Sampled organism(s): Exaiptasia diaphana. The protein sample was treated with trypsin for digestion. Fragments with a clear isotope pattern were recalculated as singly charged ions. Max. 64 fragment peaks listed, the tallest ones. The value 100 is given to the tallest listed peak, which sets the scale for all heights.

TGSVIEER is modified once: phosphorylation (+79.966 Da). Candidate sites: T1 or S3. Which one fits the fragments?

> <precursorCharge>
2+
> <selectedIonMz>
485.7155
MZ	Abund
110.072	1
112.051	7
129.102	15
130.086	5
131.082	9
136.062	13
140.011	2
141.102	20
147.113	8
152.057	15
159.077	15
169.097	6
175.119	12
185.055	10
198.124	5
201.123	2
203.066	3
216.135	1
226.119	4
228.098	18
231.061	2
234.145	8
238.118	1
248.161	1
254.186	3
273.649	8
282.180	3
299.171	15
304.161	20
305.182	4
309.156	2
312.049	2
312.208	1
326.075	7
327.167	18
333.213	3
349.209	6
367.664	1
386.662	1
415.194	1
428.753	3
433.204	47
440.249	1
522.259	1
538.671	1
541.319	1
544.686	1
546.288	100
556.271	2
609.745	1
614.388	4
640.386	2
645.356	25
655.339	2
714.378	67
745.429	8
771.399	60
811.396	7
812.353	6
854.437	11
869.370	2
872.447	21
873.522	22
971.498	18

The modification lies on S3, hence TGS[+79.9663]VIEER. The observation of b(2)+ at 159.077, y(6)+ at 812.353 and y(7)+ at 869.370 is consistent with S3 and inconsistent with T1.

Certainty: high, 99%
Marked peaks: y(1)+ = 175.119; y(2)+ = 304.161; y(3)+ = 433.204; y(4)+ = 546.288; y(4)++ = 273.649; y(5)+ = 645.356; y(6)+ = 812.353; y(7)+ = 869.370; b(2)+ = 159.077; b(3)+ = 326.075; y(3)-H2O+ = 415.194; y(6)-H3PO4+ = 714.378; y(7)-H3PO4+ = 771.399; b(3)-H3PO4+ = 228.098; b(4)-H3PO4+ = 327.167; b(5)-H3PO4+ = 440.249; a(2)+ = 131.082